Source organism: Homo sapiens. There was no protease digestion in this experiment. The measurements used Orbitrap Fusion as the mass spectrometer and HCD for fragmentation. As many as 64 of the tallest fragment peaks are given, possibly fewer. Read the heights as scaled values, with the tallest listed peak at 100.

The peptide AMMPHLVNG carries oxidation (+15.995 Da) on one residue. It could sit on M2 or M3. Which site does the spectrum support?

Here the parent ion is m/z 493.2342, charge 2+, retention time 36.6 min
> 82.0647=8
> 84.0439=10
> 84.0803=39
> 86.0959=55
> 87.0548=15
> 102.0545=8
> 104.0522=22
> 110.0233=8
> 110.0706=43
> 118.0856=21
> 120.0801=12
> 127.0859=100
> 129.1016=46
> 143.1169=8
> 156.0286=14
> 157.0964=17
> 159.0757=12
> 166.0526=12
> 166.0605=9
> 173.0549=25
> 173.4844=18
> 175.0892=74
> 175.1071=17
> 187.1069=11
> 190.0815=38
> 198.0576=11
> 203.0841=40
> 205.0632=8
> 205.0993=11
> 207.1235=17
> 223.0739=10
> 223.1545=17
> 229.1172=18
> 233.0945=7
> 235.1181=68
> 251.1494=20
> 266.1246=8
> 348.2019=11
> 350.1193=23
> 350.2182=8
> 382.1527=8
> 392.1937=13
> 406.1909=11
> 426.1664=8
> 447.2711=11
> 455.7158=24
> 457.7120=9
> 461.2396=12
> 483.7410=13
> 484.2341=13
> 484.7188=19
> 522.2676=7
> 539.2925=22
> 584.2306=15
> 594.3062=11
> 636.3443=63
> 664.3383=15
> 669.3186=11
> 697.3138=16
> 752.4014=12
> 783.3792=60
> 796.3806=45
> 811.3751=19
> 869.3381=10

Site = M3; peptide = AMM(ox)PHLVNG. Agreement with b2 at 203.0841, y7^2 at 392.1937 and y7 at 783.3792 is found for M3 but not for M2.

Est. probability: 0.99
Peaks accounted for: 86.0959 [Imm-L/I], 87.0548 [Imm-N], 104.0522 [Imm-M], 110.0706 [Imm-H], 173.0549 [y2-NH3], 175.0892 [a2], 190.0815 [y2], 203.0841 [b2], 207.1235 [internal PH-CO], 223.1545 [internal HL-CO], 235.1181 [internal PH], 251.1494 [internal HL], 348.2019 [internal PHL], 350.1193 [b3], 350.2182 [internal HLV], 382.1527 [internal M(ox)PH], 392.1937 [y7^2], 447.2711 [internal PHLV], 455.7158 [b8^2], 457.7120 [y8^2], 484.7188 [precursor-NH3^2], 522.2676 [y5-NH3], 539.2925 [y5], 584.2306 [b5], 636.3443 [y6], 669.3186 [a6], 697.3138 [b6], 783.3792 [y7], 796.3806 [b7]